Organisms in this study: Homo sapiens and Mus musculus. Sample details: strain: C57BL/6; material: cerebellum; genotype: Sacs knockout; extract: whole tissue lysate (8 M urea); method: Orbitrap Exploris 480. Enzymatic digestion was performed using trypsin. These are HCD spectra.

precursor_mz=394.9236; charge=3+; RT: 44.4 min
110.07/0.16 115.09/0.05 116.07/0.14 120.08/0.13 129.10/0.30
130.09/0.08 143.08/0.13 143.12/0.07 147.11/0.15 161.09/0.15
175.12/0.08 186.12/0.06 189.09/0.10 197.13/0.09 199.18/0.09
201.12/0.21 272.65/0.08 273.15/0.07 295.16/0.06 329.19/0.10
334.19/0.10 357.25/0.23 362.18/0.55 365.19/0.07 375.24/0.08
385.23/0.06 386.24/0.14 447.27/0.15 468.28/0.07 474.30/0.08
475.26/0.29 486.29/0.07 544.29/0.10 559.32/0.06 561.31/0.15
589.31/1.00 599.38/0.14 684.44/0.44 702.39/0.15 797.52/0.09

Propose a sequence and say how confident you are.
ISGKLPLVSLR [firm]

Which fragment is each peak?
[(175.12, "y1"), (375.24, "y3"), (474.30, "y4"), (684.44, "y6"), (797.52, "y7"), (201.12, "b2"), (386.24, "b4")]

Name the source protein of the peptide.
Intermembrane lipid transfer protein VPS13A (Vps13a, Q5H8C4, Mus musculus), residues 764 to 774.

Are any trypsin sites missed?
1 (after K4).

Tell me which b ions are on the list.
b2 and b4.